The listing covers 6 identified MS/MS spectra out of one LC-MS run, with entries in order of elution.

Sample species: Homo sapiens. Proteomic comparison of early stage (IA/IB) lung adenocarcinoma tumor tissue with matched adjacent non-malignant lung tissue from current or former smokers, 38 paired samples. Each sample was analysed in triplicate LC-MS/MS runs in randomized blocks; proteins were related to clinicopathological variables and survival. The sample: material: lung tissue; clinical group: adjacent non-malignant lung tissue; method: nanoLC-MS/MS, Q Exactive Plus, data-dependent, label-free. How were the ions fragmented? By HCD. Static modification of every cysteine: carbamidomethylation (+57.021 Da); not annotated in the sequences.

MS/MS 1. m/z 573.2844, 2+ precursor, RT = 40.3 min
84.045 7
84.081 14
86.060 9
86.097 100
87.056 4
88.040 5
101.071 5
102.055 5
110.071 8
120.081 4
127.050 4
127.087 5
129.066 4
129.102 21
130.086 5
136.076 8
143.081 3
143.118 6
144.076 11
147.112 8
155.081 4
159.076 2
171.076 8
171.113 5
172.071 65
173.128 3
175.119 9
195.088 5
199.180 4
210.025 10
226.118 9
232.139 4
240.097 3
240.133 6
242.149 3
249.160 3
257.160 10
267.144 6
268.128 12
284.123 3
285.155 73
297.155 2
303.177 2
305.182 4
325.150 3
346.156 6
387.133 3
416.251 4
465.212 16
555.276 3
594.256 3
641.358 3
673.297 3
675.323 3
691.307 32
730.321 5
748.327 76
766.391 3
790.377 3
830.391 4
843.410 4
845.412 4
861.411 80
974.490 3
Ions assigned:
mz,ion
86.097,imm(L/I)
861.411,y8
748.327,y7
285.155,b3
172.071,b2
691.307,y6
129.102,y1-H2O
465.212,y4
84.081,imm(K-NH3)
268.128,b3-NH3
144.076,a2
257.160,a3
147.112,y1
84.045,imm(E-H2O)
267.144,b3-H2O
346.156,y6²⁺
143.118,int. GI-CO
130.086,y1-NH3
102.055,imm(E)
127.087,int. GP-CO
171.113,int. GI
730.321,y7-H2O
155.081,int. GP
305.182,y3
87.056,a1
673.297,y6-H2O
974.490,y9
594.256,y5
284.123,int. GPE
387.133,int. PEC
159.076,int. GT
Possible peptides:
* NGILGPECGTK (very high)
Molecular formula: C47H80N14O17S
Error: -0.4 ppm
Protein match: Protein-glutamine gamma-glutamyltransferase 2 (TGM2, P21980)
Measured neutral mass: 1144.554 Da

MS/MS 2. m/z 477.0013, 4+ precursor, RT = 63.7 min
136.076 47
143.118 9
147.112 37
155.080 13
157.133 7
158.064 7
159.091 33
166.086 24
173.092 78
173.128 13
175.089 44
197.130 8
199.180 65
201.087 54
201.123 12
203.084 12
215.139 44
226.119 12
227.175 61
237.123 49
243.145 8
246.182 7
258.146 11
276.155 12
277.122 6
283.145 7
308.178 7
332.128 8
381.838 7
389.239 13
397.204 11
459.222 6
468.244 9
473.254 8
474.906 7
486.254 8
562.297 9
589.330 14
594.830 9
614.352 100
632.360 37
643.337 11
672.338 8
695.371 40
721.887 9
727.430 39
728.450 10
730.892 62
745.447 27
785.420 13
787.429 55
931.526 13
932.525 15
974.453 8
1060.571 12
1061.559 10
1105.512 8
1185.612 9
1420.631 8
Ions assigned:
mz,ion
614.352,y5-H2O
173.092,int. AE-CO
730.892,y12²⁺
787.429,y13²⁺
201.087,int. AE
175.089,a2
695.371,y11²⁺
727.430,y6-H2O
632.360,y5
147.112,y1
159.091,imm(W)
745.447,y6
932.525,y7 13C
389.239,y3
931.526,y7
276.155,y2
1060.571,y8
203.084,b2
643.337,y10-NH3²⁺
258.146,y2-H2O
721.887,y12-H2O²⁺
594.830,y9²⁺
243.145,int. NK
332.128,b3
974.453,b9
486.254,int. DKIE
459.222,int. SNKE
Possible peptides:
* MAELASNKEWLDKIEK (very high)
Molecular formula: C84H137N21O27S
Error: +2.5 ppm
Protein match: Spectrin beta chain, non-erythrocytic 1 (SPTBN1, Q01082)
Measured neutral mass: 1903.976 Da

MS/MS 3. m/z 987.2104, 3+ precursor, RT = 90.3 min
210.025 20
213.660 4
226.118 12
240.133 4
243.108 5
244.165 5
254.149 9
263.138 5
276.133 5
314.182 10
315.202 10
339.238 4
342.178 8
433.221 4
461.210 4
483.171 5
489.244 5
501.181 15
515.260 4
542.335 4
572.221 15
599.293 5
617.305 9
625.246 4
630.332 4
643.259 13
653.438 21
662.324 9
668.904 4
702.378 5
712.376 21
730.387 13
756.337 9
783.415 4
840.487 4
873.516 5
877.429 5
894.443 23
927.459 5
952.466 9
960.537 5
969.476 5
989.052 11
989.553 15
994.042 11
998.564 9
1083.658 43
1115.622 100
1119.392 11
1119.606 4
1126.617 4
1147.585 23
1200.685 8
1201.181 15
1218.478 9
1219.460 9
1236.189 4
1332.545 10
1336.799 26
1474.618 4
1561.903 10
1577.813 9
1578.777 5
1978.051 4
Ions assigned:
mz,ion
1115.622,y23²⁺
1083.658,y10
1336.799,y13
653.438,y6
712.376,b9-H2O
989.553,y20²⁺ 13C
1201.181,y25²⁺ 13C
730.387,b9
226.118,int. PQ
989.052,y20²⁺
1561.903,y15
315.202,y3
314.182,a5
254.149,int. PGV
617.305,b8
342.178,b5
1200.685,y25²⁺
960.537,y19²⁺
489.244,b6
244.165,y2
276.133,int. GAF
599.293,b8-H2O
873.516,y8
542.335,y10²⁺
1119.606,b14-H2O
339.238,int. PIK
668.904,y13²⁺
1236.189,y26²⁺
Possible peptides:
* GVGGAFAGIPGVGPFGGPQPGVPLGYPIKAPK (high)
Molecular formula: C141H215N35O35
Error: -0.9 ppm
Protein match: Elastin (ELN, P15502)
Measured neutral mass: 2958.609 Da

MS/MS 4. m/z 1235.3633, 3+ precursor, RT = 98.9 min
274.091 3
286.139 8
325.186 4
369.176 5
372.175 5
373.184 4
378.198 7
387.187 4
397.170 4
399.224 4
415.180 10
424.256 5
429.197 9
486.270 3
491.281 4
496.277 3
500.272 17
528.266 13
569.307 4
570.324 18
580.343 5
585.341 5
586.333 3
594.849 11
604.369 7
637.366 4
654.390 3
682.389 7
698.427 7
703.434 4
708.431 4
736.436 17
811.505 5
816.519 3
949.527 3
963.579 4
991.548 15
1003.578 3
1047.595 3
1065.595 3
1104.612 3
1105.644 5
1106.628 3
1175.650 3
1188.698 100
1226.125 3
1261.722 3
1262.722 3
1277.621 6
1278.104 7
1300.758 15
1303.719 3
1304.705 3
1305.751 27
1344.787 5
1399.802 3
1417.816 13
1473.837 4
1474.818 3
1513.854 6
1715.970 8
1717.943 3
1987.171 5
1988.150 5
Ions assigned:
mz,ion
1188.698,y11
594.849,y11²⁺
415.180,int. EEGV
429.197,int. IEEG
1715.970,y16
286.139,int. EGV
604.369,y6
378.198,y4
698.427,int. PQFLVL
1988.150,b17
585.341,int. PQFLV
1344.787,y13
372.175,int. IEE
373.184,int. PQF
963.579,y9
703.434,y7
491.281,y5
1473.837,y14
325.186,int. VPQ
486.270,int. SRIE
1106.628,b19-H2O²⁺
1304.705,b11-NH3
1104.612,y21-H2O²⁺
1303.719,b11-H2O
816.519,y8
586.333,y11-NH3²⁺
Possible peptides:
* ALEYVSRNIFKRPLGSRIEEGVPQFLVLISSGK as its M+1 isotope (high)
Molecular formula: C169H276N46O47
Protein match: Collagen alpha-3(VI) chain (COL6A3, P12111)
Measured neutral mass: 3703.068 Da (M+1 peak)

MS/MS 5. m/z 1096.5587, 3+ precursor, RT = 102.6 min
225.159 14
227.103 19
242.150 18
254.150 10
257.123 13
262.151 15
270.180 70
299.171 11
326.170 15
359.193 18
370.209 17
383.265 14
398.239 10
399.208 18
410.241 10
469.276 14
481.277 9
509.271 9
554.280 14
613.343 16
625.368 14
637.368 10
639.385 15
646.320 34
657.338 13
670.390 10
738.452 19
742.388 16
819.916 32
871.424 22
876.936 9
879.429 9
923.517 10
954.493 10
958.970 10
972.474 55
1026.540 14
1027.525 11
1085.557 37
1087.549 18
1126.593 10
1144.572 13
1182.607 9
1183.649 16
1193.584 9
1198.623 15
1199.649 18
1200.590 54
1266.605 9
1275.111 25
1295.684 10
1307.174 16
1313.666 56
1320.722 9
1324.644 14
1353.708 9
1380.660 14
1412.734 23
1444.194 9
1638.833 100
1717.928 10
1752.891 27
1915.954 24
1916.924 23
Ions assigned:
mz,ion
1638.833,y14
270.180,b3
1313.666,y11
972.474,y8
1200.590,y10
1085.557,y9
819.916,y14²⁺
1752.891,y15
1275.111,y22²⁺
1915.954,y16
1412.734,y12
871.424,y7
738.452,b7
227.103,int. PE
399.208,y3
242.150,int. IQ
370.209,int. IQQ
613.343,y5
742.388,y6
639.385,b6
262.151,y2
326.170,int. PEV
1324.644,y23²⁺
469.276,int. VIQQ
383.265,b4
554.280,int. PEVLD
657.338,y11²⁺
257.123,int. QQ
1444.194,y25-NH3²⁺
1353.708,b13-H2O
876.936,y15²⁺
1266.605,y22-NH3²⁺
Possible peptides:
* GLVIQQVFDNGSIYNPEVLDITEETLHSR as its M+1 isotope (high)
Molecular formula: C145H228N38O49
Protein match: Large ribosomal subunit protein uL10 (RPLP0, P05388)
Measured neutral mass: 3286.654 Da (M+1 peak)

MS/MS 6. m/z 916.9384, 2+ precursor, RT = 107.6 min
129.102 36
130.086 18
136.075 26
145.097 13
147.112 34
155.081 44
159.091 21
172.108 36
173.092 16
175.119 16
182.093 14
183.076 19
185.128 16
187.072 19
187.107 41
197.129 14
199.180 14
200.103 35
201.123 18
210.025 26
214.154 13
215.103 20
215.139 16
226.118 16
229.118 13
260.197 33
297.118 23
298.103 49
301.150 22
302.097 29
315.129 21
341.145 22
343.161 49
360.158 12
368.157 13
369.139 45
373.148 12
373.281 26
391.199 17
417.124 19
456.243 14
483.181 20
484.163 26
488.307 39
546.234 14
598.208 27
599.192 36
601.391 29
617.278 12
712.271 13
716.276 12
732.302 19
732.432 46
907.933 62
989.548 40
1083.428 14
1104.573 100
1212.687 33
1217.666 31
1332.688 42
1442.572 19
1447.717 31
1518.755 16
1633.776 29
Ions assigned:
mz,ion
1104.573,y9
907.933,prec-H2O²⁺
298.103,b3-NH3
732.432,y6
369.139,b4-NH3
1332.688,y11
989.548,y8
488.307,y4
129.102,y1-H2O
599.192,b6-NH3
172.108,a2
200.103,b2
147.112,y1
260.197,y2
1217.666,y10
1447.717,y12
302.097,int. DAD
601.391,y5
1633.776,y14
598.208,b6-H2O
373.281,y3
484.163,b5-NH3
297.118,b3-H2O
159.091,imm(W)
315.129,b3
483.181,b5-H2O
183.076,b2-NH3
417.124,int. DADD
187.072,int. AD
130.086,y1-NH3
201.123,int. DI-CO
1518.755,y13
1083.428,b10-H2O
546.234,int. WMLD
182.093,b2-H2O
229.118,int. DI
712.271,b7-NH3
368.157,b4-H2O
373.148,int. DAW
360.158,int. MLD
Possible peptides:
* QADADDIDAWMLDILK (very high)
Molecular formula: C80H125N19O28S
Error: -2.2 ppm
Protein match: Spectrin beta chain, non-erythrocytic 1 (SPTBN1, Q01082)
Measured neutral mass: 1831.862 Da